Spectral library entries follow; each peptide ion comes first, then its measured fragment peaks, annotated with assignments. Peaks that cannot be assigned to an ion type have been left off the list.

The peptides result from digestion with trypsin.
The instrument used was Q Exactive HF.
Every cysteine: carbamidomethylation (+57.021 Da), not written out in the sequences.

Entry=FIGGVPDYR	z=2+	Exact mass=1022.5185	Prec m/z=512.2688
No. | peak_mz | relative abundance | label
--- | --- | --- | ---
1 | 72.0816 | 18 | immonium V
2 | 86.0972 | 100 | immonium L/I
3 | 88.0402 | 1 | immonium D
4 | 112.0877 | 2 | immonium R-NH3
5 | 120.0813 | 69 | immonium F
6 | 136.0761 | 8 | immonium Y
7 | 143.1184 | 3 | internal-IG-CO
8 | 158.0927 | 2 | y1-NH3+
9 | 169.1338 | 2 | internal-VP-CO
10 | 171.1138 | 2 | internal-IG
11 | 175.1195 | 11 | y1+
12 | 185.0923 | 3 | internal-PD-CO
13 | 197.1295 | 2 | internal-VP
14 | 213.0870 | 3 | internal-PD
15 | 214.1184 | 2 | internal-GGV
16 | 228.1349 | 7 | internal-IGG
17 | 233.1654 | 52 | a2+
18 | 261.1606 | 6 | b2+
19 | 318.1827 | 1 | b3+
20 | 321.1572 | 3 | y2-NH3+
21 | 338.1831 | 44 | y2+
22 | 376.1535 | 1 | internal-PDY
23 | 533.2375 | 6 | y4-NH3+
24 | 550.2630 | 8 | y4+
25 | 706.3549 | 3 | y6+
26 | 763.3754 | 48 | y7+
27 | 876.4594 | 2 | y8+
//
ID confidence: high